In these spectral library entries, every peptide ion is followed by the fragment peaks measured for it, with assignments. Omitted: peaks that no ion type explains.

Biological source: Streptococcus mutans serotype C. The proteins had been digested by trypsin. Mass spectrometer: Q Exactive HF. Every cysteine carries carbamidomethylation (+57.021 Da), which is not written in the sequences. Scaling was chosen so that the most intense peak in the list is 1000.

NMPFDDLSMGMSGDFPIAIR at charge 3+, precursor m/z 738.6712
1381.641  98 [y13];
1163.582  414 [y11];
975.526  799 [y9];
888.502  832 [y8];
831.463  257 [y7];
716.444  939 [y6];
569.377  1000 [y5];
475.179  614 [int. PFDD];
472.319  121 [y4];
360.156  151 [int. PFD];
359.240  240 [y3];
344.145  859 [int. DDL];
285.193  104 [y5^2];
260.089  101 [int. SGD];
246.092  92 [b2];
218.096  306 [a2];
175.119  163 [y1]
Confidence: secure, 99%

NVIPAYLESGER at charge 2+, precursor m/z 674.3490
1134.580  107 [y10];
1021.494  1000 [y9];
1004.478  24 [y9-NH3];
924.439  77 [y8];
853.404  103 [y7];
690.339  47 [y6];
577.259  63 [y5];
511.253  47 [y9^2];
448.215  59 [y4];
332.159  57 [int. PAY];
327.201  106 [b3];
309.192  14 [b3-H2O];
214.118  463 [b2];
186.124  545 [a2];
175.118  22 [y1];
169.097  108 [int. PA];
141.102  64 [int. PA-CO];
136.076  21 [imm. Y]
Confidence: secure, 99%